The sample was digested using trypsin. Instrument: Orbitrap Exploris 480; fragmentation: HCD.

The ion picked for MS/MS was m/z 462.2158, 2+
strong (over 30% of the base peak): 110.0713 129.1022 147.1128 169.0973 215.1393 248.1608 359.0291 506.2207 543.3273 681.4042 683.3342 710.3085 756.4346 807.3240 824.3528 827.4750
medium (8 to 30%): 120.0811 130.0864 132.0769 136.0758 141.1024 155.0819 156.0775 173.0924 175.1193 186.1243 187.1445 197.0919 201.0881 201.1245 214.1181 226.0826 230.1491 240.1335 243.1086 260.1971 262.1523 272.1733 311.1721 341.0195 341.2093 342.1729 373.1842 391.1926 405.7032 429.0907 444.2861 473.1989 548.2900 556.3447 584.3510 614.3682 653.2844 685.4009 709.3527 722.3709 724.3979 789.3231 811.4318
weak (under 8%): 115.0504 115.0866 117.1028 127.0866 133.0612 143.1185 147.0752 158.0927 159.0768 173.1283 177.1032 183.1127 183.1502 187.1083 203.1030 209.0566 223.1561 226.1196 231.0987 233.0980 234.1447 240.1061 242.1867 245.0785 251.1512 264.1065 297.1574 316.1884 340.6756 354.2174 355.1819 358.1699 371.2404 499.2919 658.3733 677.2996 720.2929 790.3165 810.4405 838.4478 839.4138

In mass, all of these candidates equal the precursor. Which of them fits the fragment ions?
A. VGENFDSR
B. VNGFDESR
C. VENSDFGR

B, namely VNGFDESR.

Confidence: 99%
Interpreted peaks: 175.1193 y1 | 262.1523 y2 | 391.1926 y3 | 506.2207 y4 | 653.2844 y5 | 710.3085 y6 | 824.3528 y7 | 214.1181 b2 | 158.0927 y1-NH3 | 373.1842 y3-H2O | 807.3240 y7-NH3 | 197.0919 b2-NH3 | 186.1243 a2 | 120.0811 immonium F